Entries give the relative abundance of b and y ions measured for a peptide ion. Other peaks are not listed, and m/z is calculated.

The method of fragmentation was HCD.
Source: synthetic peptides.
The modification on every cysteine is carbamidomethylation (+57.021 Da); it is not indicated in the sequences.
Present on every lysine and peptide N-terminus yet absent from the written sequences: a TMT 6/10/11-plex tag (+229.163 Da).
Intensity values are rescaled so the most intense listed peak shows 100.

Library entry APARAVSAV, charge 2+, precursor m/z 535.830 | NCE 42
Masse 118.086 Int. 20.0 y1
Masse 189.123 Int. 23.0 y2
Masse 276.155 Int. 8.0 y3
Masse 301.207 Int. 100.0 b1
Masse 313.203 Int. 47.0 b4^2
Masse 348.721 Int. 12.0 b5^2
Masse 375.224 Int. 1.0 y4
Masse 398.260 Int. 12.0 b2
Masse 441.772 Int. 16.0 b7^2
Masse 469.297 Int. 31.0 b3
Masse 477.290 Int. 15.0 b8^2
Masse 602.362 Int. 3.0 y6
Masse 673.399 Int. 3.0 y7
Masse 696.435 Int. 3.0 b5
Masse 770.452 Int. 61.0 y8

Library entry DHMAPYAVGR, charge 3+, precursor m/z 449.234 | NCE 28
Masse 175.119 Int. 3.0 y1
Masse 232.140 Int. 3.0 y2
Masse 241.632 Int. 19.0 b2^2
Masse 307.152 Int. 53.0 b3^2
Masse 331.209 Int. 8.0 y3
Masse 331.685 Int. 75.0 y6^2
Masse 342.670 Int. 42.0 b4^2
Masse 345.197 Int. 8.0 b1
Masse 367.203 Int. 5.0 y7^2
Masse 391.197 Int. 3.0 b5^2
Masse 402.246 Int. 36.0 y4
Masse 472.729 Int. 2.0 b6^2
Masse 482.256 Int. 100.0 b2
Masse 565.309 Int. 32.0 y5
Masse 613.297 Int. 22.0 b3
Masse 662.362 Int. 89.0 y6
Masse 684.334 Int. 31.0 b4
Masse 733.399 Int. 10.0 y7
Masse 864.440 Int. 1.0 y8

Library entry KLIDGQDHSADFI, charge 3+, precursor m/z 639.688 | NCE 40
Masse 132.102 Int. 2.0 y1
Masse 279.170 Int. 4.0 y2
Masse 294.218 Int. 5.0 b1^2
Masse 350.760 Int. 7.0 b2^2
Masse 407.302 Int. 7.0 b3^2
Masse 464.815 Int. 34.0 b4^2
Masse 493.326 Int. 4.0 b5^2
Masse 557.355 Int. 15.0 b6^2
Masse 587.428 Int. 3.0 b1
Masse 614.869 Int. 100.0 b7^2
Masse 683.398 Int. 3.0 b8^2
Masse 700.512 Int. 1.0 b2
Masse 726.914 Int. 1.0 b9^2
Masse 819.946 Int. 3.0 b11^2
Masse 928.623 Int. 2.0 b4
Masse 1228.730 Int. 2.0 b7

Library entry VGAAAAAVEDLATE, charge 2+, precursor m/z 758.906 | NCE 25
Masse 148.060 Int. 16.7 y1
Masse 249.108 Int. 100.0 y2
Masse 320.145 Int. 22.2 y3
Masse 329.239 Int. 5.6 b1
Masse 433.229 Int. 5.6 y4
Masse 457.297 Int. 5.6 b3
Masse 528.334 Int. 11.1 b4
Masse 548.256 Int. 2.8 y5
Masse 670.409 Int. 38.9 b6
Masse 677.299 Int. 5.6 y6
Masse 741.446 Int. 88.9 b7
Masse 840.514 Int. 44.4 b8
Masse 969.557 Int. 19.4 b9
Masse 1084.584 Int. 63.9 b10
Masse 1197.668 Int. 33.3 b11
Masse 1268.705 Int. 30.5 b12

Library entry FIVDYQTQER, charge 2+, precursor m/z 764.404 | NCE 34
Masse 175.119 Int. 62.5 y1
Masse 377.239 Int. 87.5 b1
Masse 490.323 Int. 50.0 b2
Masse 589.391 Int. 25.0 b3
Masse 704.418 Int. 100.0 b4
Masse 824.390 Int. 87.5 y6
Masse 867.481 Int. 12.5 b5
Masse 939.417 Int. 12.5 y7